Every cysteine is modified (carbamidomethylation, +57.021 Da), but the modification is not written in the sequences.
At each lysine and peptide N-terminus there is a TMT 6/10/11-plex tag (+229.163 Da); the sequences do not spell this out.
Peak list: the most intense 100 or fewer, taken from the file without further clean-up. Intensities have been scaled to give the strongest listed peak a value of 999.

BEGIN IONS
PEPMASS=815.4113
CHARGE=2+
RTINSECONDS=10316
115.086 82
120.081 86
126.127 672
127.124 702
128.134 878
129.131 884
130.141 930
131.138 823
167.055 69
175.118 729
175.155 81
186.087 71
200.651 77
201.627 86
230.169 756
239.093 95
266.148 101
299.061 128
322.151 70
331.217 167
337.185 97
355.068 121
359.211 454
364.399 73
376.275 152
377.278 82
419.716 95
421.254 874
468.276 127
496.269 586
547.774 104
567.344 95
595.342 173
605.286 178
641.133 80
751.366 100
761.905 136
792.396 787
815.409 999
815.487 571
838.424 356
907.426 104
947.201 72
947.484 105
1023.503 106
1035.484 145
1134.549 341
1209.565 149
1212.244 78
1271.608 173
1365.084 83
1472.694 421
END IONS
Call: EHVQDANADFVR (0.99)
Modified residues: only the fixed ones; Elemental formula: C67[13C]4H109N20[15N]O23; Calculated mass: 1628.8110 Da; Precursor mass error: -1.8 ppm; Explained intensity: 80%; Protein match: Uncharacterized protein (CHLRE_03g153700v5, A0A2K3DVV8); Position in protein: 112-123; Protein's organism: Chlamydomonas reinhardtii
Marked peaks:
120.08,imm(F)
126.13,reporter
127.12,reporter
128.13,reporter
129.13,reporter
130.14,reporter
131.14,reporter
175.12,y1
186.09,AN internal
230.17,tag ion
331.22,a1
359.21,b1
421.25,y3
468.28,a2
496.27,b2
547.77,b8++
567.34,a3
595.34,b3
605.29,b9++
792.40,y7
815.41,precursor++
838.42,b5
907.43,y8
1023.50,b7
1035.48,y9
1134.55,y10
1209.57,b9
1271.61,y11

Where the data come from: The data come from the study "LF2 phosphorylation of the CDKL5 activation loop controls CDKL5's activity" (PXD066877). Biological source: Chlamydomonas reinhardtii. Recorded for this sample: method: TMT 6-plex, Q Exactive Plus. Peptides were generated by digestion with trypsin. Fragmentation was carried out by HCD.